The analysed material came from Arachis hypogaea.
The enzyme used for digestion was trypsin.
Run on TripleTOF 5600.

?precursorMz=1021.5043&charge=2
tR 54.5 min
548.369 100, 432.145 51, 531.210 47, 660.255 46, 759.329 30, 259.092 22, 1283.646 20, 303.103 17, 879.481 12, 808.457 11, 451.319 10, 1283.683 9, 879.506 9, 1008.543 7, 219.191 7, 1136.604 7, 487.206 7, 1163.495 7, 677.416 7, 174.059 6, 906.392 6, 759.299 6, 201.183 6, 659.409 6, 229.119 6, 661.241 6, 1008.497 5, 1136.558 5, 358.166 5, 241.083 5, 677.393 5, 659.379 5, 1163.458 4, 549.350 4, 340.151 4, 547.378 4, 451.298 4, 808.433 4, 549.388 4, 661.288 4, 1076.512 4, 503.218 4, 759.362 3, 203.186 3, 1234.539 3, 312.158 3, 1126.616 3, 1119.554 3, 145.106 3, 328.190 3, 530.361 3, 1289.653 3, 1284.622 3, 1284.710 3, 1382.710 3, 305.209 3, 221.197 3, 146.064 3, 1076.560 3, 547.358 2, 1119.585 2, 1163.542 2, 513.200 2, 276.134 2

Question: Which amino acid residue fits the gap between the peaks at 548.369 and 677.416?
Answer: The step is 129.047; glutamate (E) has residue mass 129.043 and matches it.

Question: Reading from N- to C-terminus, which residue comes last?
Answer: Lysine, symbol K.

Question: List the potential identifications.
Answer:
1. [Acetyl]-MEEVEVFQEAMEPK[iTRAQ8plex] (99%)

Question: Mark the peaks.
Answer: y1 (451.319), y2 (548.369), y3 (677.416), y4 (808.457), y5 (879.481), y6 (1008.543), y7 (1136.604), y8 (1283.646), y9 (1382.710), b1 (174.059), b2 (303.103), b3 (432.145), b4 (531.210), b5 (660.255), b6 (759.329), b7 (906.392), b9 (1163.495), b10 (1234.539), y2-18 (530.361), y3-18 (659.409), y7-17 (1119.554), b4-18 (513.200), a1 (146.064), a4 (503.218), internal EV (229.119), internal EE-18 (241.083), internal EE (259.092), internal FQ (276.134), internal VEV (328.190), internal EEVE (487.206)